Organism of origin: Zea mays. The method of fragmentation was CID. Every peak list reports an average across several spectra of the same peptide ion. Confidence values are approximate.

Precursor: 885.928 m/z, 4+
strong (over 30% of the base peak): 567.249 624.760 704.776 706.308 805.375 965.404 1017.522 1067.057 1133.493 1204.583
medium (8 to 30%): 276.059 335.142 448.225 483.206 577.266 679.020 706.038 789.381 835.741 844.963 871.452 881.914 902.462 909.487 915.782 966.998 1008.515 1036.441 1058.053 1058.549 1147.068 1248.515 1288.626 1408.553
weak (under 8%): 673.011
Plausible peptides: {"RFEEVQLPLLVVHGAEDTVC(cam)DPAC(cam)VEELC(cam)R": 0.99}
Theoretical neutral mass: 3539.6847 Da | Bonds covered: 16 of 29 | Residues the ladder does not order: R1-Q6, P8-A15, C29-R30
What each peak is: {"276.059": "int(C(cam)D)", "335.142": "y2", "448.225": "y3", "483.206": "y7++", "567.249": "y9++", "577.266": "y4", "624.760": "y10++", "704.776": "y11++", "706.308": "y5", "789.381": "b6", "805.375": "y6", "835.741": "b22+++", "844.963": "b15++", "902.462": "b7", "909.487": "b16++", "965.404": "y7", "966.998": "b17++", "1008.515": "b18-H2O++", "1017.522": "b18++", "1036.441": "y8", "1058.053": "b19-H2O++", "1058.549": "b19-NH3++", "1067.057": "b19++", "1133.493": "y9", "1147.068": "b20++", "1204.583": "b21++", "1248.515": "y10", "1288.626": "b23++", "1408.553": "y11"}